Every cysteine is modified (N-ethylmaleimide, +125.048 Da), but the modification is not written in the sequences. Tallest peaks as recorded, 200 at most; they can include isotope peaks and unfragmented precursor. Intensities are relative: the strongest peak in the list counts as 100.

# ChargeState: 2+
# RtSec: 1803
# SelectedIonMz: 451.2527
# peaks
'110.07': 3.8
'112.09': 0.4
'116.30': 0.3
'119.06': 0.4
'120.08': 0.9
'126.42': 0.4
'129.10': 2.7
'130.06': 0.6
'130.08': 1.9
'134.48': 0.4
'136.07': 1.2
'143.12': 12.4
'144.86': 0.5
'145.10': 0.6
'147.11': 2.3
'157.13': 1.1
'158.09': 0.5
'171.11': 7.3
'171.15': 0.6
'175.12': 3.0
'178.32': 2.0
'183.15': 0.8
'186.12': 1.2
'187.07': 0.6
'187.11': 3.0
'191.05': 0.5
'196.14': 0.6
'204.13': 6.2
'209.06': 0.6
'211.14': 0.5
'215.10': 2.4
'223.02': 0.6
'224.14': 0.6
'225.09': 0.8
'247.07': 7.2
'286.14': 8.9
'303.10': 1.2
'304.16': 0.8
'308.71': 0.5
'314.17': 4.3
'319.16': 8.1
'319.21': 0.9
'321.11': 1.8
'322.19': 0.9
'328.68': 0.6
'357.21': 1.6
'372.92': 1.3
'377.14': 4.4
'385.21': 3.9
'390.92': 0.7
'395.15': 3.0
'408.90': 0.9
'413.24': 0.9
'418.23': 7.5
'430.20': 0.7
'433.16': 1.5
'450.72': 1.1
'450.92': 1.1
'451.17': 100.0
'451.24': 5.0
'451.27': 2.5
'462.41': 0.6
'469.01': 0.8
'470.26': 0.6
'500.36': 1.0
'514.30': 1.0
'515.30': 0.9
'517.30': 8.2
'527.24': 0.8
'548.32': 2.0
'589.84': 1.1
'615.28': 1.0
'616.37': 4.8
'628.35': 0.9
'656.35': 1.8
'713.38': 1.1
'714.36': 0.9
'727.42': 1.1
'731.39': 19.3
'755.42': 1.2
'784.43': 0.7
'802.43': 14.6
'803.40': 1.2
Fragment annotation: 147.11 y1; 204.13 y2; 319.16 y3; 418.23 y4; 517.30 y5; 616.37 y6; 731.39 y7; 802.43 y8; 171.11 b2; 286.14 b3; 385.21 b4; 129.10 y1-H2O; 130.08 y1-NH3; 186.12 y2-H2O; 187.11 y2-NH3; 713.38 y7-H2O; 714.36 y7-NH3; 143.12 a2; 357.21 a4; 187.07 int. AD; 215.10 int. DV; 314.17 int. DVV; 413.24 int. DVVV
Top candidate: VADVVVDGK
ID confidence: 99%
Mods: none; Elemental formula: C39H68N10O14; Intensity explained: 42%; Bonds covered: 8 of 8; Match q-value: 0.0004; Cleavage: one end was not made by the enzyme; Order not shown by the fragments: none

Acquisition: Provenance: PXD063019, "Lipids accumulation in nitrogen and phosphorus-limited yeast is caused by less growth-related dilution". Organisms in this study: Yarrowia lipolytica and Rhodotorula toruloides. Sample details: strain: IFO0880; material: cells; method: label-free data-dependent acquisition, Orbitrap Fusion Lumos. The enzyme used for digestion was trypsin. Fragmented using HCD.